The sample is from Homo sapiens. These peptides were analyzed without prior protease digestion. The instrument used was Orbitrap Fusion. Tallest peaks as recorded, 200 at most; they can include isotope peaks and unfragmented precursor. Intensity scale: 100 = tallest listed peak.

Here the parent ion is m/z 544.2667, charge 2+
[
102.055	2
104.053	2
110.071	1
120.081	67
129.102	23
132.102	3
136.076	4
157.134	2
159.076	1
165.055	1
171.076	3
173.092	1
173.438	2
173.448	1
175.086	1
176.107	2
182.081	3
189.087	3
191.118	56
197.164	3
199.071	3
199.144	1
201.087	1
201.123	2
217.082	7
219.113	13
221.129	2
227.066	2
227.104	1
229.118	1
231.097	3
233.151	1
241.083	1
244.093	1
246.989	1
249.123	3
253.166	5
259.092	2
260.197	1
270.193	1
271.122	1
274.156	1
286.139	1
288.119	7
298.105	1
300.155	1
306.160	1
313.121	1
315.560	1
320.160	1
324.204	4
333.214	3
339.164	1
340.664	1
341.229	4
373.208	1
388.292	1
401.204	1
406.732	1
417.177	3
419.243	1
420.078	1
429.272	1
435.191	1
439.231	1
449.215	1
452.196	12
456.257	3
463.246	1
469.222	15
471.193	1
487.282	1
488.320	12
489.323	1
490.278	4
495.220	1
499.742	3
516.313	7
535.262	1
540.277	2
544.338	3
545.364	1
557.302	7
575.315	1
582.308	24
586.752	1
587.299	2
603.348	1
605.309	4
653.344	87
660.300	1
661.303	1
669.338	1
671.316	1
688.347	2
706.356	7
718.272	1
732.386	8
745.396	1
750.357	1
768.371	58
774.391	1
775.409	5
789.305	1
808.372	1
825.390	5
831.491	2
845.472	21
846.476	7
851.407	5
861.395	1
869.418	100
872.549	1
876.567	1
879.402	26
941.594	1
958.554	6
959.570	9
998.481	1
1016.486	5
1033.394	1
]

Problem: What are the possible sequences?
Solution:
1) AFTDAIRMY (confidence 99%)

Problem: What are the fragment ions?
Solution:
  182.081 y1
  313.121 y2
  469.222 y3
  582.308 y4
  653.344 y5
  768.371 y6
  869.418 y7
  1016.486 y8
  219.113 b2
  320.160 b3
  435.191 b4
  775.409 b7
  452.196 y3-NH3
  750.357 y6-H2O
  851.407 y7-H2O
  998.481 y8-H2O
  499.742 y8-H2O^2
  417.177 b4-H2O
  191.118 a2
  535.262 precursor-H2O^2
  189.087 int TD-CO
  199.071 int TD-H2O
  217.082 int TD
  221.129 int FT-CO
  249.123 int FT
  270.193 int IR
  288.119 int TDA
  300.155 int DAI
  341.229 int AIR
  401.204 int TDAI
  456.257 int DAIR
  104.053 imm. M
  120.081 imm. F
  136.076 imm. Y

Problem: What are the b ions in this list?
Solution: b2, b3, b4 and b7.

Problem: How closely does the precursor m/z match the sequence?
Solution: theoretical_mz=544.2657; error=+1.9 ppm.

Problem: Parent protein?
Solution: Protein Niban 2 (NIBAN2, Q96TA1), residues 208 to 216.

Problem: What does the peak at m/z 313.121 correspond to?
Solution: At m/z 313.121: y2, corresponding to the last 2 residues (MY), charge 1+.